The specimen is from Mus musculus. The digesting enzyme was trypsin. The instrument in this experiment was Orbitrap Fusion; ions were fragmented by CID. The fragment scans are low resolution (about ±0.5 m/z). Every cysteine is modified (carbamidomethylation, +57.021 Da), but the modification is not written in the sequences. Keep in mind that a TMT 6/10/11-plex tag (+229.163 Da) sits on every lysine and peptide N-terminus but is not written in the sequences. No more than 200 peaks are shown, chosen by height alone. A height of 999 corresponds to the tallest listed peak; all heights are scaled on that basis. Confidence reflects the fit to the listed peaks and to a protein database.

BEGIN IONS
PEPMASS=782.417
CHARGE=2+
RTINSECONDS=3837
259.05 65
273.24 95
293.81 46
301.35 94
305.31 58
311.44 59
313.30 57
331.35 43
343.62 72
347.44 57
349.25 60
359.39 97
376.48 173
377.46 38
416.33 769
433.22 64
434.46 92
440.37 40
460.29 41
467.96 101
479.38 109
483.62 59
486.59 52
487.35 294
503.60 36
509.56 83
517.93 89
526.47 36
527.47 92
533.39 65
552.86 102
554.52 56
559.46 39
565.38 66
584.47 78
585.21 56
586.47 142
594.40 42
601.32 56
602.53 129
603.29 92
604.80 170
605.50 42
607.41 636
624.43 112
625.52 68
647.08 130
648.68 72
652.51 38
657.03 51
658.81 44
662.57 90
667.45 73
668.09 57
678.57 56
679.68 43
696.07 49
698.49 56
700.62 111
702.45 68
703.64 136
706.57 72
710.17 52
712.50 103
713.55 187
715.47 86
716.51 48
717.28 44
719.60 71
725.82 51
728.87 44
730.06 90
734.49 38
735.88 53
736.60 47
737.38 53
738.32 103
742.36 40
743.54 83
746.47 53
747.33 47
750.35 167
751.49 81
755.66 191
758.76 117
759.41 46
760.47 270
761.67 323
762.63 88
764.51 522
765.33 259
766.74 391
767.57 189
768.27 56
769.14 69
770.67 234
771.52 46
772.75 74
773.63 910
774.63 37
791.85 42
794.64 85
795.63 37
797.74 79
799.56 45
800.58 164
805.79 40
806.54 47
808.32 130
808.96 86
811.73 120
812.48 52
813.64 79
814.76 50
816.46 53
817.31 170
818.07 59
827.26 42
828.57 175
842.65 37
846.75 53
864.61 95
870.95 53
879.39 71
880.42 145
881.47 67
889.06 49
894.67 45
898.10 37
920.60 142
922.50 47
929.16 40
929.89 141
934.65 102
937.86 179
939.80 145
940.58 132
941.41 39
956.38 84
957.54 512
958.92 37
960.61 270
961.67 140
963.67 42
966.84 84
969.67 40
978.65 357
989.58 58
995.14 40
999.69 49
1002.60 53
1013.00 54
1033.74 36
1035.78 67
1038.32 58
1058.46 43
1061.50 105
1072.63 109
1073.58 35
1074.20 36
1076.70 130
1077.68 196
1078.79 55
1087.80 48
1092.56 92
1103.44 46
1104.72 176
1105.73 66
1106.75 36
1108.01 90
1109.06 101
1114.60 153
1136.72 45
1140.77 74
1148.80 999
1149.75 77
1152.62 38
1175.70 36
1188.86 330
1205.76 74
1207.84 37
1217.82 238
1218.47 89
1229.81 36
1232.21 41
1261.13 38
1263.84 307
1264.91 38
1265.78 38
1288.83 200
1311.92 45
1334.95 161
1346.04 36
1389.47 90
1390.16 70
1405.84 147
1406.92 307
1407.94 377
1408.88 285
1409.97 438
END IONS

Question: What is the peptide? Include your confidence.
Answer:
1) ADAVNQEFLATR - 99%

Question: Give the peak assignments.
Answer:
m/z 273.24: a1
m/z 301.35: b1
m/z 416.33: b2
m/z 487.35: b3
m/z 586.47: b4
m/z 607.41: y5
m/z 700.62: b5
m/z 736.60: y6
m/z 773.63: p-H2O++
m/z 800.58: a6
m/z 828.57: b6
m/z 864.61: y7
m/z 957.54: b7
m/z 960.61: y8-H2O
m/z 961.67: y8-H2O isotope
m/z 978.65: y8
m/z 1076.70: a8
m/z 1077.68: y9
m/z 1078.79: y9 isotope
m/z 1104.72: b8
m/z 1105.73: b8 isotope
m/z 1148.80: y10
m/z 1149.75: y10 isotope
m/z 1217.82: b9
m/z 1263.84: y11
m/z 1264.91: y11 isotope
m/z 1288.83: b10

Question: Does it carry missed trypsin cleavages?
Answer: It has none.

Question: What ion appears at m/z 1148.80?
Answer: m/z 1148.80 represents y10, namely the last 10 residues (AVNQEFLATR), charge 1+.

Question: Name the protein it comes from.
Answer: Desmin (Des, P31001), residues 93 to 104.

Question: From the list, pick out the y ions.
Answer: y5, y6, y7, y8, y9, y10 and y11.